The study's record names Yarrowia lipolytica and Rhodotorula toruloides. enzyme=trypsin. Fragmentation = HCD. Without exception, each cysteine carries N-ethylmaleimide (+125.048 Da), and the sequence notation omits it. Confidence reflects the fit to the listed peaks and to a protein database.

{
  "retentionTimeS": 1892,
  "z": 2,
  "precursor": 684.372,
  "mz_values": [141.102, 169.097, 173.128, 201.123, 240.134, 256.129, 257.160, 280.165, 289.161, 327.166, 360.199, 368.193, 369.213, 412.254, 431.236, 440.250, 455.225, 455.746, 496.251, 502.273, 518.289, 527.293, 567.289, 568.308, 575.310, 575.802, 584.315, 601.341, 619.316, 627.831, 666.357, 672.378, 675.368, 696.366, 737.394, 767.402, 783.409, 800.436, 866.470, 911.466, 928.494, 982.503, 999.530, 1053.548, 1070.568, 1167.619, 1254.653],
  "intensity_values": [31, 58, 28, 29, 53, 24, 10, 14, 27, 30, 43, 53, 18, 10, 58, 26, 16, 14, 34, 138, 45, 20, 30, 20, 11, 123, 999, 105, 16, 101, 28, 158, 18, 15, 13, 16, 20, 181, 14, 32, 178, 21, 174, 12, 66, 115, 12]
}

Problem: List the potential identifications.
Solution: ISPAAQQAVAAARN
Match probability: 99%
Competing matches: none in contention

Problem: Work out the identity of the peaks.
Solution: 141.102 [int. PA-CO] | 169.097 [int. PA] | 173.128 [a2] | 201.123 [b2] | 240.134 [int. PAA] | 256.129 [int. SPA] | 280.165 [b3-H2O] | 289.161 [y2] | 327.166 [int. SPAA] | 360.199 [y3] | 368.193 [int. PAAQ] | 369.213 [b4] | 412.254 [a5] | 431.236 [y4] | 440.250 [b5] | 496.251 [int. PAAQQ] | 502.273 [y5] | 567.289 [int. PAAQQA] | 568.308 [b6] | 575.802 [y12-NH3^2] | 584.315 [y12^2] | 601.341 [y6] | 619.316 [y13-NH3^2] | 627.831 [y13^2] | 672.378 [y7] | 675.368 [precursor-H2O^2] | 696.366 [b7] | 767.402 [b8] | 783.409 [y8-NH3] | 800.436 [y8] | 866.470 [b9] | 911.466 [y9-NH3] | 928.494 [y9] | 982.503 [y10-NH3] | 999.530 [y10] | 1053.548 [y11-NH3] | 1070.568 [y11] | 1167.619 [y12] | 1254.653 [y13]

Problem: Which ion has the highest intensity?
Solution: The identity of the m/z 584.315 peak is y12^2: the last 12 residues (PAAQQAVAAARN), charge 2+.

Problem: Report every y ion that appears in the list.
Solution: y2, y3, y4, y5, y6, y7, y8, y9, y10, y11, y12 and y13.